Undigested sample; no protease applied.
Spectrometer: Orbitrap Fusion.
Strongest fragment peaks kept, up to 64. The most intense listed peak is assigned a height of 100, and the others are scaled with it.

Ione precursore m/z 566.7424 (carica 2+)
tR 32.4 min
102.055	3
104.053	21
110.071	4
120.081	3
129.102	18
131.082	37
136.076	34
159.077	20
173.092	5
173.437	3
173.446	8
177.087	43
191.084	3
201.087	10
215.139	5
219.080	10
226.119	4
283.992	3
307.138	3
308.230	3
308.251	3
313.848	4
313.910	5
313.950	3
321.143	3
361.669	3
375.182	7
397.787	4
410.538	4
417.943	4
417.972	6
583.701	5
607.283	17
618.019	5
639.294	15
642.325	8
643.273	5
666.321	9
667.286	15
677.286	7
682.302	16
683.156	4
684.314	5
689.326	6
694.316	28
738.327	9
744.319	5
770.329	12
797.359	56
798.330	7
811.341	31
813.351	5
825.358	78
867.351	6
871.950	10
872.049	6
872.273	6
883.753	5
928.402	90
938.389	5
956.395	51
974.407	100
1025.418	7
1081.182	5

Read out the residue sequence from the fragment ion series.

Given a precursor m/z of 566.7424 and a charge of 2+, the neutral mass equals 1131.470 Da.

From the C-terminus, the y series, with water plus one proton (19.018) as its origin:
y2 177.087: +158.069 = perhaps A + S, or G + T (order unknown)
y ion 682.302: +505.215 = unidentified residues
y ion 811.341: +129.039 = E
y ion 974.407: +163.066 = Y
Intact peptide (MH+) less the final y ion: 158.07 = perhaps A + S, or G + T (order unknown)

b ions in order from the N-terminus, measured from a proton (1.007):
b2 159.077: +158.070 = perhaps A + S, or G + T (order unknown)
b ion 607.283: +448.206 = unidentified residues
b ion 694.316: +87.033 = S
b ion 825.358: +131.042 = M
b ion 956.395: +131.037 = M
How far from the last b ion to MH+ minus water? 158.07 = perhaps A + S, or G + T (order unknown)

Across the two ladders, b 607.283 to the complement of y 682.302: 156.10 = R

Sequence with mass gaps: [158.070 Da]YERSMM[158.069 Da].

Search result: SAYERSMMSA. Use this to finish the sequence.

158.070: SA, 158.069 by calculation
158.069: SA, 158.069 by calculation
Peptide mass: 1131.469 Da (calculated).

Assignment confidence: 99%
Interpreted peaks:
y2: 177.09
y6: 682.30
y7: 811.34
y8: 974.41
b2: 159.08
b5: 607.28
b6: 694.32
b7: 825.36
b8: 956.40
b6-17: 677.29
b8-18: 938.39
b9-18: 1025.42
a2: 131.08
a6: 666.32
a7: 797.36
a8: 928.40
internal SM-28: 191.08
internal SM: 219.08
internal RSM: 375.18
imm E: 102.06
imm M: 104.05
imm Y: 136.08